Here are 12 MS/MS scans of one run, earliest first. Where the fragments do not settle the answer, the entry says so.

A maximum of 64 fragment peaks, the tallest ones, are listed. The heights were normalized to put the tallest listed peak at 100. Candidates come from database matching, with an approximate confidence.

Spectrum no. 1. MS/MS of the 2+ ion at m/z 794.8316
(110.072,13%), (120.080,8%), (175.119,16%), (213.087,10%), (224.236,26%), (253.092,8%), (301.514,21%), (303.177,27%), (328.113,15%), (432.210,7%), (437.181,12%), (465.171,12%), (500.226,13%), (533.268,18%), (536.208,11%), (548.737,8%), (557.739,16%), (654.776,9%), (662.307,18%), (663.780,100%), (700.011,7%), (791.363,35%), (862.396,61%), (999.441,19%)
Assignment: FDPDDHAEETEQR
Assignment confidence: very strong
Competing matches: none
PTMs: none
Precursor mass error: +3.1 ppm
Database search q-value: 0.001
Matched peaks: 663.78 is y11++, 862.40 is y7, 791.36 is y6, 303.18 is y2, 999.44 is y8, 533.27 is y4, 662.31 is y5, 175.12 is y1, 557.74 is y9++, 328.11 is DPD internal, 110.07 is imm(H), 500.23 is y8++, 465.17 is PDDH internal, 536.21 is PDDHA internal, 213.09 is DP internal, 654.78 is y11-H2O++, 120.08 is imm(F), 548.74 is y9-H2O++, 253.09 is DH internal

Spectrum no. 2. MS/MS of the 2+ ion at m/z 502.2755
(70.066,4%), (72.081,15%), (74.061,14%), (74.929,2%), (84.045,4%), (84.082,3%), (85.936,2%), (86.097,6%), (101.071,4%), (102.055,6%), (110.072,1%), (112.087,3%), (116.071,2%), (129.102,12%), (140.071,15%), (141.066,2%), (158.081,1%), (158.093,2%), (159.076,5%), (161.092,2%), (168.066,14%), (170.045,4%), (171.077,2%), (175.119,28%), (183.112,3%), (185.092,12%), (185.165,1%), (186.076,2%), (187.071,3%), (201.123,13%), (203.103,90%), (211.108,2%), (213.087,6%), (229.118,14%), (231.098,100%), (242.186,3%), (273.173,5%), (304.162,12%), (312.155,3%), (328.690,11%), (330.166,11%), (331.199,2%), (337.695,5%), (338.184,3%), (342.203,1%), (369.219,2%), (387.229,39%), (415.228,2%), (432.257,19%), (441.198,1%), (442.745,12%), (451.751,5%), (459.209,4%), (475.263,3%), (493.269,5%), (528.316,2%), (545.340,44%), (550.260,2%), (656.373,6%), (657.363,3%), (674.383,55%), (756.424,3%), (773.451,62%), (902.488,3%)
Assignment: TEVELKER
Assignment confidence: very strong
Competing matches: none
PTMs: none
Precursor mass error: +1.9 ppm
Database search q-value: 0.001
Matched peaks: 231.10 is b2, 203.10 is a2, 773.45 is y6, 674.38 is y5, 545.34 is y4, 387.23 is y6++, 175.12 is y1, 432.26 is y3, 72.08 is imm(V), 229.12 is EV internal, 74.06 is a1, 201.12 is EV-CO internal, 442.75 is y7-H2O++, 304.16 is y2, 328.69 is y5-H2O++, 330.17 is b3, 86.10 is imm(L/I), 213.09 is b2-H2O, 102.06 is imm(E), 656.37 is y5-H2O, 451.75 is y7++, 273.17 is y4++, 493.27 is p-H2O++, 337.70 is y5++, 84.05 is imm(E-H2O), 459.21 is b4, 84.08 is imm(K-NH3), 902.49 is y7, 312.16 is b3-H2O, 756.42 is y6-NH3, 242.19 is LK internal, 657.36 is y5-NH3, 112.09 is imm(R-NH3), 211.11 is EV-H2O internal, 528.32 is y4-NH3, 415.23 is y3-NH3, 158.09 is y1-NH3, 441.20 is b4-H2O, 342.20 is VEL internal

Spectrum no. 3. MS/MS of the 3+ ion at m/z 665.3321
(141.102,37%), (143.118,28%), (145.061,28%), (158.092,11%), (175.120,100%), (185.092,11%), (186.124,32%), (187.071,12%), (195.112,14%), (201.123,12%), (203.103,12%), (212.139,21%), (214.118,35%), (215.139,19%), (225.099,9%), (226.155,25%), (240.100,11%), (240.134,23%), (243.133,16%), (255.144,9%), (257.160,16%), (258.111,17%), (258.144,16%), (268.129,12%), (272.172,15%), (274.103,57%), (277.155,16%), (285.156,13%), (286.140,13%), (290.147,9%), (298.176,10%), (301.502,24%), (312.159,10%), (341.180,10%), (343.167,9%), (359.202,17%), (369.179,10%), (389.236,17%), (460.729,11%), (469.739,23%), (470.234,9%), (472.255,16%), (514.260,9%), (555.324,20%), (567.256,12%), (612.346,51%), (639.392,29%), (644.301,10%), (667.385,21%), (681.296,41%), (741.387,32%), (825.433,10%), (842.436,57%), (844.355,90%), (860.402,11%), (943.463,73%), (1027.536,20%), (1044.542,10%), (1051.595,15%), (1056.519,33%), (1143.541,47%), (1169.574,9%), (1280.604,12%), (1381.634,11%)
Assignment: AK(cam)EQVTHSLVYNYNDR
Assignment confidence: very weak
Competing matches: (cam)-AKEQVTHSLVYNYNDR, very weak
Matched peaks under the best match: 175.12 is y1, 844.36 is y6, 1143.54 is y9, 681.30 is y5, 1056.52 is y8, 240.13 is b2-NH3, 469.74 is b8++, 257.16 is b2, 567.26 is y4, 1280.60 is y10, 460.73 is b8-H2O++, 158.09 is y1-NH3, 185.09 is b3-NH3++, 860.40 is y14-H2O++, 1381.63 is y11, 369.18 is b3-NH3, 514.26 is b4, 290.15 is y2

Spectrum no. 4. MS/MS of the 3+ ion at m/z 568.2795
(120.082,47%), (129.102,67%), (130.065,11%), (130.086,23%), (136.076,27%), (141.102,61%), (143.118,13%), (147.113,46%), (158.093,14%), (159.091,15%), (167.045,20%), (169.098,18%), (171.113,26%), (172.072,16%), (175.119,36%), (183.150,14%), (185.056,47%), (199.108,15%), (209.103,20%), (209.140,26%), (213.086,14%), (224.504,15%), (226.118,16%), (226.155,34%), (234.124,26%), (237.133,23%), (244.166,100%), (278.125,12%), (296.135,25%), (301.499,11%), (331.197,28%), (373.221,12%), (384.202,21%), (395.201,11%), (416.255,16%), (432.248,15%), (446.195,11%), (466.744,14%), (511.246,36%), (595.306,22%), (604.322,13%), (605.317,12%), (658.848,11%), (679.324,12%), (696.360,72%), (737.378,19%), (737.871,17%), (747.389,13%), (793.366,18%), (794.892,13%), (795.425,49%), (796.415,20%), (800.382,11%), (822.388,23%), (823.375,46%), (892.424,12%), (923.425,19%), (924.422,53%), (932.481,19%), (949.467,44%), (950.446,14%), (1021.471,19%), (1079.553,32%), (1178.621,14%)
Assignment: NN(deam)SAHVFHVTYTSPK
Assignment confidence: strong
Competing matches: none
PTMs: deamidation on N2
Precursor mass error: +3.3 ppm
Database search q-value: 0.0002
Matched peaks: 244.17 is y2, 696.36 is y6, 129.10 is y1-H2O, 795.43 is y7, 120.08 is imm(F), 147.11 is y1, 226.16 is y2-H2O, 1079.55 is y9, 331.20 is y3, 136.08 is imm(Y), 296.14 is SAH internal, 130.09 is y1-NH3, 595.31 is y5, 384.20 is HVF internal, 932.48 is y8, 737.38 is y13++, 432.25 is y4, 466.74 is y8++, 1178.62 is y10, 794.89 is y14++, 679.32 is y6-NH3, 278.13 is SAH-H2O internal, 395.20 is SAHV internal, 446.20 is b8-NH3++

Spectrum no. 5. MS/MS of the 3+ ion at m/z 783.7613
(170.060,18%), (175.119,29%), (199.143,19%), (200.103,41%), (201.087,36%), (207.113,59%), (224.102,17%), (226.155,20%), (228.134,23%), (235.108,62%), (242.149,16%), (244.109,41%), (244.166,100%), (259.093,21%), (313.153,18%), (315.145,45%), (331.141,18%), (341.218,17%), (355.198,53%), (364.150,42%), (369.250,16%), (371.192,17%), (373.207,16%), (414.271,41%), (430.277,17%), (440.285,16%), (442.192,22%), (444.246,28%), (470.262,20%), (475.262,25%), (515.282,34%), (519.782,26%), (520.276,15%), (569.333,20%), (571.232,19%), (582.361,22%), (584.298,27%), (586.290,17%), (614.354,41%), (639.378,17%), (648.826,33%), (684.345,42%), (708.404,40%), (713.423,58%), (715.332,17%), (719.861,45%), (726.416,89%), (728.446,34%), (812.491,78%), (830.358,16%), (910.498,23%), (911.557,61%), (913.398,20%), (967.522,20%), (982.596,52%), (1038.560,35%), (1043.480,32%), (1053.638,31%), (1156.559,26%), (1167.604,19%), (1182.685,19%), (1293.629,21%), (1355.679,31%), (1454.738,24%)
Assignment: K(me)VTAPAGSPSGAEEAAVVVVAAEPK
Assignment confidence: strong
Competing matches: none
PTMs: methylation on K1
Precursor mass error: +1.4 ppm
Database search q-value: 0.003
Matched peaks: 244.17 is y2, 726.42 is b8, 812.49 is y8, 911.56 is y9, 713.42 is y7, 355.20 is y3-H2O, 982.60 is y10, 719.86 is b16++, 684.35 is b15++, 614.35 is y6, 414.27 is b4, 708.40 is b8-H2O, 201.09 is AE internal, 1038.56 is b12, 515.28 is y5, 648.83 is b14++, 1053.64 is y11, 444.25 is y4, 584.30 is b13++, 519.78 is b12++, 475.26 is b11-H2O++, 910.50 is b10, 582.36 is b6, 442.19 is PSGAE internal, 259.09 is EE internal, 967.52 is b11, 226.16 is y2-H2O, 1167.60 is b13, 199.14 is VV internal, 1182.69 is y12, 571.23 is PSGAEE internal, 313.15 is PAGS internal, 371.19 is EAAV internal, 639.38 is b7, 341.22 is AAVV internal, 369.25 is AVVV internal, 373.21 is y3, 242.15 is AAV internal

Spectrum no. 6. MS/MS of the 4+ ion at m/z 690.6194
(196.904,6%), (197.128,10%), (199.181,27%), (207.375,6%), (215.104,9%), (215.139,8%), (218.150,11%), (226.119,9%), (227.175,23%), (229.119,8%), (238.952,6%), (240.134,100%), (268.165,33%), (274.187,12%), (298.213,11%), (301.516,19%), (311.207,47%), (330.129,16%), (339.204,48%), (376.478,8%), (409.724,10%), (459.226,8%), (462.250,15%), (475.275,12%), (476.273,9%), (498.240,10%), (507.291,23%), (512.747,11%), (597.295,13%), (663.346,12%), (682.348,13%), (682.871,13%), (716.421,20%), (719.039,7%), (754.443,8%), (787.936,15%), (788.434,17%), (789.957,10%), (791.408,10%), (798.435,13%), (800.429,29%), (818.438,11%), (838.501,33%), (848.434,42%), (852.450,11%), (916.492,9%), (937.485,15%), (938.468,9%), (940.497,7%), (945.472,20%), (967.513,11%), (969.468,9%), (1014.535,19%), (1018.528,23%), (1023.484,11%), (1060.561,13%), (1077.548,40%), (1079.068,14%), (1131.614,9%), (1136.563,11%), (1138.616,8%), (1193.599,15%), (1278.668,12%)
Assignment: PAVPAAVPGAMERPHFIGIGGAGMSGIAK
Assignment confidence: strong
Competing matches: none
PTMs: none
Precursor mass error: +2.7 ppm
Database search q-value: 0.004
Matched peaks: 240.13 is PAA internal, 339.20 is AVPA internal, 848.43 is y10, 1077.55 is b23++, 268.17 is b3, 1018.53 is y12, 507.29 is b6, 1278.67 is y14, 663.35 is y7, 218.15 is y2, 791.41 is y9, 226.12 is PGA internal, 1131.61 is y13

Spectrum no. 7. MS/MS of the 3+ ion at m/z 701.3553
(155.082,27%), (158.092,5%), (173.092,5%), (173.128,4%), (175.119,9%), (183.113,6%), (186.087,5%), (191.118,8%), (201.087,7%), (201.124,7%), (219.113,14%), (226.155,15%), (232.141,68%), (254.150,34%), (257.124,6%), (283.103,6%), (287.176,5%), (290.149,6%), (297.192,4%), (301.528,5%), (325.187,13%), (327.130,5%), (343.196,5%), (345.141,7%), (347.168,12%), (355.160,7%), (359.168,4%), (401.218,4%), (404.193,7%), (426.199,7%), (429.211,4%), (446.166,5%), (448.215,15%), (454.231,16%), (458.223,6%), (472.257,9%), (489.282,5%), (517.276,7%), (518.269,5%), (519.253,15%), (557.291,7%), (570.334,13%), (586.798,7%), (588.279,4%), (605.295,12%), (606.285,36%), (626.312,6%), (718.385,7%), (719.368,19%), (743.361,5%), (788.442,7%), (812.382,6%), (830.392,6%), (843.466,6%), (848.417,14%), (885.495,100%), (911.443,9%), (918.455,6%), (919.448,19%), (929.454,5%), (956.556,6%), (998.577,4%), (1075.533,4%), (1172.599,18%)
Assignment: LSAADVADSVPGVAELSATN(deam)GR selected as M+1
Assignment confidence: strong
Competing matches: none
PTMs: deamidation on N20
Matched peaks: 232.14 is y2, 606.29 is y6, 254.15 is b3-H2O, 155.08 is PG internal, 919.45 is y9, 719.37 is y7, 1172.60 is y12, 454.23 is PGVAE internal, 519.25 is y5, 448.22 is y4, 848.42 is y8, 325.19 is b4-H2O, 347.17 is y3, 175.12 is y1, 911.44 is b10-H2O, 586.80 is y12++, 345.14 is SAAD internal, 201.09 is AE internal, 201.12 is b2, 557.29 is b6, 183.11 is b2-H2O, 830.39 is b9, 458.22 is b5, 812.38 is b9-H2O, 158.09 is y1-NH3, 343.20 is b4, 173.09 is AT internal, 743.36 is b8, 929.45 is b10, 1075.53 is y11, 588.28 is y6-H2O, 173.13 is a2

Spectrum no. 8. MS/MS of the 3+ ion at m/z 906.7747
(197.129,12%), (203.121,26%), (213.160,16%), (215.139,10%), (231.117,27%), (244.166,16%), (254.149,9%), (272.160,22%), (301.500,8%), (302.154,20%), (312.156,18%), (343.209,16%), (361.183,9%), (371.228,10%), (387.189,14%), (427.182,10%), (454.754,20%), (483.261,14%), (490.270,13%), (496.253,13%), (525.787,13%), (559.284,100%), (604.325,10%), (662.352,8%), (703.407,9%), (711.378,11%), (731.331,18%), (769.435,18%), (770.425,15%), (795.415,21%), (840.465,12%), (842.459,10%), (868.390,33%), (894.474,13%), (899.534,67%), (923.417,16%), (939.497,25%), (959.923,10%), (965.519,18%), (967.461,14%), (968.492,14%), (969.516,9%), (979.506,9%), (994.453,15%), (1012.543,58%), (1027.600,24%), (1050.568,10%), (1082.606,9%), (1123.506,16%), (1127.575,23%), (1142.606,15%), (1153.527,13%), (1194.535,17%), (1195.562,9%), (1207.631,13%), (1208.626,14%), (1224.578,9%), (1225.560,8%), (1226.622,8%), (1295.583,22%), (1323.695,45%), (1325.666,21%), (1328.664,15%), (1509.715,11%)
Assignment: VLTGLDVTGM(ox)QNFTAWVHGDPSAER selected as M+1
Assignment confidence: strong
Competing matches: none
PTMs: oxidation on M10
Matched peaks: 559.28 is y5, 868.39 is y8, 731.33 is y7, 213.16 is b2, 967.46 is y9, 1153.53 is y10, 371.23 is b4, 959.92 is y17++, 1224.58 is y11

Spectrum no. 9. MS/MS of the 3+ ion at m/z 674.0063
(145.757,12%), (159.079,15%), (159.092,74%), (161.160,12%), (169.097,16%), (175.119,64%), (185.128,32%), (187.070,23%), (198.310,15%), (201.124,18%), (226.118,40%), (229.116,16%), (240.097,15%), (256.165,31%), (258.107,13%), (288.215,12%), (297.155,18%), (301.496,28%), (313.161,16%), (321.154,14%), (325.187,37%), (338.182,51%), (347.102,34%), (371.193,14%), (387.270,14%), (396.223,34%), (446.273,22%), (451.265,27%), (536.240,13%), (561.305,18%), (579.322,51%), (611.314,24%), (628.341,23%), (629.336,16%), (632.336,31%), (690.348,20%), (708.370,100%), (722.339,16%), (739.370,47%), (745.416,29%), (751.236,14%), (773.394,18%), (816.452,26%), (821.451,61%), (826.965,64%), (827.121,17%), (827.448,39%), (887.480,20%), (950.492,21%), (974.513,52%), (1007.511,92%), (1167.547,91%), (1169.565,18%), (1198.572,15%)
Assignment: APQVTNQLC(cam)GEIEQLYR selected as M+1
Assignment confidence: very strong
Competing matches: none
PTMs: carbamidomethylation on C9
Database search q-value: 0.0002
Matched peaks: 708.37 is y5, 1007.51 is y8, 1167.55 is y9, 175.12 is y1, 821.45 is y6, 338.18 is y2, 579.32 is y4, 739.37 is b7, 226.12 is PQ internal, 325.19 is PQV internal, 396.22 is b4, 347.10 is C(cam)GE internal, 451.27 is y3, 611.31 is b6, 187.07 is GE internal, 950.49 is y7, 690.35 is y5-H2O, 297.16 is b3, 201.12 is VT internal, 722.34 is b7-NH3, 169.10 is b2, 240.10 is EQ-H2O internal, 321.15 is y2-NH3, 371.19 is IEQ internal, 258.11 is EQ internal

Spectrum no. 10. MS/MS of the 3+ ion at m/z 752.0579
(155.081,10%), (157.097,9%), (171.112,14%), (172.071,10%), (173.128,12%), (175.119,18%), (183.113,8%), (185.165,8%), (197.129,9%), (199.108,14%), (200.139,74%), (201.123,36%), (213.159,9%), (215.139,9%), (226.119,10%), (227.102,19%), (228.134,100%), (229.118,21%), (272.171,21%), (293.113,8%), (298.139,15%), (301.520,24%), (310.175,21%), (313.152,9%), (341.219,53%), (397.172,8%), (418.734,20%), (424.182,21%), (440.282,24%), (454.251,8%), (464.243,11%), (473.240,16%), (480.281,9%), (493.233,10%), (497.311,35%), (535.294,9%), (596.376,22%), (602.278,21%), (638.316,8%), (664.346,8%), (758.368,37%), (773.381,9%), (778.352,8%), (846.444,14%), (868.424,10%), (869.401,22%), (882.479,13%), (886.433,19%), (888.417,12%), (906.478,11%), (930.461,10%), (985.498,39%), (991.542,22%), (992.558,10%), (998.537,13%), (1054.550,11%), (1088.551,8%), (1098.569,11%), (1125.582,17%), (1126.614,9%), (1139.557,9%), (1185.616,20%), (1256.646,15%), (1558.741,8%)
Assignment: (cam)-VAIVGVGNC(cam)AASLVQGVEYYK
Assignment confidence: strong
Competing matches: none
PTMs: carbamidomethylation on the N-terminus and carbamidomethylation on C9
Precursor mass error: +2.4 ppm
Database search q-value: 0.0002
Matched peaks: 228.13 is b2, 200.14 is a2, 341.22 is b3, 985.50 is y8, 758.37 is y6, 201.12 is SL internal, 497.31 is b5, 440.28 is b4, 596.38 is b6, 869.40 is y7-NH3, 229.12 is VE internal, 310.18 is y2, 602.28 is y4, 1185.62 is y10, 886.43 is y7, 473.24 is y3, 1256.65 is y11, 173.13 is SL-CO internal, 1098.57 is y9, 868.42 is y7-H2O, 172.07 is GN internal, 157.10 is b1, 213.16 is IV internal, 1139.56 is b12-NH3, 185.17 is IV-CO internal, 183.11 is SL-H2O internal, 293.11 is EY internal, 664.35 is y12++

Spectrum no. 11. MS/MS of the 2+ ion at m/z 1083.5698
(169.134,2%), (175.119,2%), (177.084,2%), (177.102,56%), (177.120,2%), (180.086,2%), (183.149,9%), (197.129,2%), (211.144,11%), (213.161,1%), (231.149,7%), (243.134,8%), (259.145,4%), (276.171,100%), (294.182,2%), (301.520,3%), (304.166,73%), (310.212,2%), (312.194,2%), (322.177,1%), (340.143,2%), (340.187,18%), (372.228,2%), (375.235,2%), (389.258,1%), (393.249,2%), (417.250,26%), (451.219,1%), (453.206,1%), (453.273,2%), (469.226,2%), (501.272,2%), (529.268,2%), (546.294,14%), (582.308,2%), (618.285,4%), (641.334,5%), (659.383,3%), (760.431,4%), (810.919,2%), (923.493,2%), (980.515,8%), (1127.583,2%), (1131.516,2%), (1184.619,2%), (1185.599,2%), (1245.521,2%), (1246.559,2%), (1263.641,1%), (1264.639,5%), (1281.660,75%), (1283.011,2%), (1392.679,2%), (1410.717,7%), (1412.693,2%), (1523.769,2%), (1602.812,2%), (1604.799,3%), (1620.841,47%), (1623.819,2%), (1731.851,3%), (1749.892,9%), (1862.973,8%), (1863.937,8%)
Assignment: (cam)-FVIEPLEPGFGYTLGNSLR
Assignment confidence: moderate
Competing matches: none
Matched peaks: 276.17 is a2, 1281.66 is y12, 304.17 is b2, 177.10 is a1, 1620.84 is b14, 417.25 is b3, 340.19 is IEP internal, 546.29 is b4, 211.14 is PL internal, 1749.89 is y16, 183.15 is PL-CO internal, 1862.97 is y17, 980.52 is y9, 243.13 is IE internal, 1264.64 is y12-NH3, 641.33 is y12++, 760.43 is y7, 659.38 is y6, 469.23 is EPLE internal, 1127.58 is y10, 529.27 is y5-NH3, 375.24 is y3, 923.49 is y8, 1184.62 is y11, 175.12 is y1, 453.27 is IEPL internal, 1392.68 is y13-H2O, 1602.81 is b14-H2O, 810.92 is y15++, 213.16 is VI internal, 1263.64 is y12-H2O, 389.26 is a3, 322.18 is IEP-H2O internal

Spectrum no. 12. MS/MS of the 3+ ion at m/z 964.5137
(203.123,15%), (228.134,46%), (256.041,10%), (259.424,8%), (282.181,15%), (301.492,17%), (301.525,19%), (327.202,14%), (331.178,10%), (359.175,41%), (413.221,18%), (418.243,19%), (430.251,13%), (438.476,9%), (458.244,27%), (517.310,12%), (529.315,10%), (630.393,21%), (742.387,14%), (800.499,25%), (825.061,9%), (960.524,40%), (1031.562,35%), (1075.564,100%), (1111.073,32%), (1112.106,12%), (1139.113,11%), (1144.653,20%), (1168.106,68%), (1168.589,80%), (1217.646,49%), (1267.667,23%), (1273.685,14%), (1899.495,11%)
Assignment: AGVMVVNAPTSNIVTAAELAC(cam)GLLVATAR, carrying a sodium ion in place of a proton (+21.982 Da) at an undetermined site
Assignment confidence: weak
Competing matches: none
Matched peaks: 1075.56 is y21++, 1168.11 is y23++, 1217.65 is y24++, 228.13 is b3, 359.18 is b4, 960.52 is y9, 1031.56 is y10, 1111.07 is y22++, 458.24 is b5, 800.50 is y8, 630.39 is y6, 1144.65 is y11, 418.24 is y4, 327.20 is NIV internal, 742.39 is b8, 430.25 is a5, 517.31 is y5, 331.18 is a4

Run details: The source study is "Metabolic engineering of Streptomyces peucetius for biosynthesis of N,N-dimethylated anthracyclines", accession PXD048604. The sample under study is from Streptomyces peucetius subsp. caesius. The sample was digested using trypsin. Instrument: Q Exactive HF; fragmentation: HCD.